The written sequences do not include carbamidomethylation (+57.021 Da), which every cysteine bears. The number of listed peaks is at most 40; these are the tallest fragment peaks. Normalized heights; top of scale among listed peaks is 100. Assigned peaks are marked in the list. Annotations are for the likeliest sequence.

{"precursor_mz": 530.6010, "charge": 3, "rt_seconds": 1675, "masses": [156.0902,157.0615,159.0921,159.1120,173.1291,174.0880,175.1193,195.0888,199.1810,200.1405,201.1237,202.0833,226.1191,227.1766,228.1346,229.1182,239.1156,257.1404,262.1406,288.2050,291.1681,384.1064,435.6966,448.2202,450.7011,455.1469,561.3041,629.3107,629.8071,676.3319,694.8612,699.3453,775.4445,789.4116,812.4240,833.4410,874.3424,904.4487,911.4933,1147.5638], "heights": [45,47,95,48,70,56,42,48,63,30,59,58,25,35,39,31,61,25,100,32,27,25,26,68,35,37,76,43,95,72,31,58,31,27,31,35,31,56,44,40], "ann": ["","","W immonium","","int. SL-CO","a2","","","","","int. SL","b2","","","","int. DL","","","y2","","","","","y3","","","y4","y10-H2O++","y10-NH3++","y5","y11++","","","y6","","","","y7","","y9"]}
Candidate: NSLQDKDLDLWDK
Conf.: confident, 99%
Modified residues: none | Formula: C69H108N18O25 | Matched intensity: 51% | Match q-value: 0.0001 | Neutral mass: 1588.781 Da | Residues whose order the peaks leave open: N1-S2, L3-Q4, D5-K6, D12-K13

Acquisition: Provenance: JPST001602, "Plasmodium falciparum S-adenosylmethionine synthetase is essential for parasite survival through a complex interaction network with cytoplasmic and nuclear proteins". Recorded for this sample: organism: Plasmodium falciparum; strain: NF54; extract: streptavidin pull-down of biotinylated proteins; method: nanoLC-MS/MS Orbitrap Exploris 480 DDA positive mode. The proteins had been digested by trypsin. MS/MS fragmentation: HCD.